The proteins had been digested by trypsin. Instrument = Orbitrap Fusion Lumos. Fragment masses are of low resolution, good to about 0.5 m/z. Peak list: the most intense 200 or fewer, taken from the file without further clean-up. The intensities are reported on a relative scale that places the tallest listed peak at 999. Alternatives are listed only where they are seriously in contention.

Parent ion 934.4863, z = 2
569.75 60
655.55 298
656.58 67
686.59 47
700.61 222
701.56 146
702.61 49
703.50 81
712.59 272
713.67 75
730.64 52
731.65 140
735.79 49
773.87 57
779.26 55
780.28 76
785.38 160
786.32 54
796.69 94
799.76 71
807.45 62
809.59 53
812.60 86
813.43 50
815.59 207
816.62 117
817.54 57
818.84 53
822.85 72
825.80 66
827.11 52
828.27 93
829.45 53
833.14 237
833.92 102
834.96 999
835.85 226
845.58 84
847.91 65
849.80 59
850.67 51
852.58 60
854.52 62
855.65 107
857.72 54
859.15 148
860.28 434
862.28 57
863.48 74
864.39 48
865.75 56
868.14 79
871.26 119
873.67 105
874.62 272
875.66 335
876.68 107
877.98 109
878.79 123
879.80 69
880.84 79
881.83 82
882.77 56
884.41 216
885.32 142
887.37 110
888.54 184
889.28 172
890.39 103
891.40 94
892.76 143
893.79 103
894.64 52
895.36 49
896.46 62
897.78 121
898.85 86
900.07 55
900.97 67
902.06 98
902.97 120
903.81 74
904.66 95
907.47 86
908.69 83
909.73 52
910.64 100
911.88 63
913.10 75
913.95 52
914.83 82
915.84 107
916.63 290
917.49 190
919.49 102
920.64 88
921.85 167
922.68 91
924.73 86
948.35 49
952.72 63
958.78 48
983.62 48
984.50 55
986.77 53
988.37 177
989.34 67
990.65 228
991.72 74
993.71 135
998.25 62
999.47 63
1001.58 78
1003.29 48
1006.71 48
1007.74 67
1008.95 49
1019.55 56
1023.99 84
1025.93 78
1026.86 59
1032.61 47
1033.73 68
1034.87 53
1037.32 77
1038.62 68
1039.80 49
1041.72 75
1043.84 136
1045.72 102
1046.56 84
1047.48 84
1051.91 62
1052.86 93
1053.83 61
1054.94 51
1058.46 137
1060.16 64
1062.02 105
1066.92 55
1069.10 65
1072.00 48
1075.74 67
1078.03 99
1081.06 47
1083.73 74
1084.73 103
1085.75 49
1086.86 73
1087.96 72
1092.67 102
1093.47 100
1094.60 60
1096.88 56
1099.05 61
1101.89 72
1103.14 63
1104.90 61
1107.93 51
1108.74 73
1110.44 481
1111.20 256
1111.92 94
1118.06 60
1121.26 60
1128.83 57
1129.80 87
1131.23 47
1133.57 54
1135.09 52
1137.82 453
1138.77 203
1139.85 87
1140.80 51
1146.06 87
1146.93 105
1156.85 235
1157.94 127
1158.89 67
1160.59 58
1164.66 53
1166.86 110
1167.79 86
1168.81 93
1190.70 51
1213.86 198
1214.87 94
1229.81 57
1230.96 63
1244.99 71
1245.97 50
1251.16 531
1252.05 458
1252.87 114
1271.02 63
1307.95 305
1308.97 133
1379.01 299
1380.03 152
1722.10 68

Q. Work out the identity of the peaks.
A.
y7: 655.55
y8 +G: 712.59
y9 +Y: 875.66
y10 +D: 990.65
y11 +F: 1137.82
y13 +GL: 1307.95
y14 +A: 1379.01
y17^2+ +GGV: 796.69
b8: 731.65
b9 +F: 878.79
b10 +D: 993.71
b11 +Y: 1156.85
b12 +G: 1213.86
b18: 1722.10
y9-H2O: 857.72
y7 isotope: 656.58
y9 isotope: 876.68
b9 isotope: 879.80
y10 isotope: 991.72
b11 isotope: 1157.94
b12 isotope: 1214.87
y13 isotope: 1308.97
y14 isotope: 1380.03

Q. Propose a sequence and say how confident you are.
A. IYGGVAGLFDYGPPGSAVK
Posterior probability: 99%

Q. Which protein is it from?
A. glycine--tRNA ligase (SELMODRAFT_268427, D8SD08), residues 76 to 94 (shared; other genes: 1).